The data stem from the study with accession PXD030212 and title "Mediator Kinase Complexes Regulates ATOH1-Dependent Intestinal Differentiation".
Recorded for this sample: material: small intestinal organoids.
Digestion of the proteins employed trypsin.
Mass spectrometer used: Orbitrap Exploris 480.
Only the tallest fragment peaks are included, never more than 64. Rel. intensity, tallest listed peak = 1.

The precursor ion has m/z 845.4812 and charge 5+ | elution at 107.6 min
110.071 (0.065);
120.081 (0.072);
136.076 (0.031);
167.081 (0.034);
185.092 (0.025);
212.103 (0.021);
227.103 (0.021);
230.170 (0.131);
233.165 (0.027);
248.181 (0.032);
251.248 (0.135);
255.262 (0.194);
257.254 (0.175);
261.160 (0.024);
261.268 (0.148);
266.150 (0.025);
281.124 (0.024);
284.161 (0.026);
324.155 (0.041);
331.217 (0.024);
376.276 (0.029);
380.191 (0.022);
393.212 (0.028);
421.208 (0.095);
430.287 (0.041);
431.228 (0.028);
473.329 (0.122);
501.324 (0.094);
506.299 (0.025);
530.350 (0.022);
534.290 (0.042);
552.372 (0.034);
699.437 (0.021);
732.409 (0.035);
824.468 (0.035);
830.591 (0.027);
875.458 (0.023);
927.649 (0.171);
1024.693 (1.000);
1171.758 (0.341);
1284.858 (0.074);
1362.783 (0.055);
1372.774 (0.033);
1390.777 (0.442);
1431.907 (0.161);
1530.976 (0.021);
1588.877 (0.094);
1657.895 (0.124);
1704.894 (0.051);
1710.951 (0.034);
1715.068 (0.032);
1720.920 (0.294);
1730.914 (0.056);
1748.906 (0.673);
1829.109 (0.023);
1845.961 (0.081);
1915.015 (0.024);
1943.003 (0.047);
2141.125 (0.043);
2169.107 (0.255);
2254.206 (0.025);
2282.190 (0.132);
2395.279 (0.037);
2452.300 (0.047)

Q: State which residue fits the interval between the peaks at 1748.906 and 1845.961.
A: Peak-to-peak difference 97.055; matches proline (P), residue mass 97.053.

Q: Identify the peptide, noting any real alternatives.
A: [+229.1629]-TVAPSTC[+57.0215]SK[+229.1629]PTC[+57.0215]PPPELLGGPSVFIFPPK[+229.1629]PK[+229.1629]
Probability: 0.99
Could also be: nothing close

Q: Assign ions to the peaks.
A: 120.081: F immonium | 167.081: int(PS-H2O) | 185.092: int(PS) | 212.103: int(GGP) | 227.103: int(PE) | 230.170: intact tag | 233.165: int(FI-CO) | 261.160: int(FI) | 266.150: int(PSV-H2O) | 284.161: int(PSV) | 324.155: int(PPE) | 331.217: b1 | 376.276: y1 | 421.208: int(PPPE) | 430.287: b2 | 431.228: int(PSVF) | 473.329: y2 | 501.324: b3 | 534.290: int(PPPEL) | 552.372: int(PPK[+229.1629]) | 699.437: int(FPPK[+229.1629]) | 830.591: y3 | 1024.693: y5 | 1171.758: y6 | 1362.783: a9 | 1372.774: b9-H2O | 1390.777: b9 | 1431.907: y8 | 1530.976: y9 | 1588.877: b11 | 1710.951: y25-NH3(2+) | 1715.068: y11 | 1720.920: a12 | 1748.906: b12 | 1829.109: y13 | 1845.961: b13 | 1915.015: a14 | 1943.003: b14 | 2141.125: a16 | 2169.107: b16 | 2254.206: a17 | 2282.190: b17 | 2395.279: b18 | 2452.300: b19

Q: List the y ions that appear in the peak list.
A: y1, y2, y3, y5, y6, y8, y9, y11 and y13.

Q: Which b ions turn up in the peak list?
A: b1, b2, b3, b9, b11, b12, b13, b14, b16, b17, b18 and b19.

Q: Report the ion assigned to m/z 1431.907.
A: You are looking at y8 at m/z 1431.907, which corresponds to the last 8 residues (FIFPPKPK), charge 1+.

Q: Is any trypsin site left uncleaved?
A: None were missed.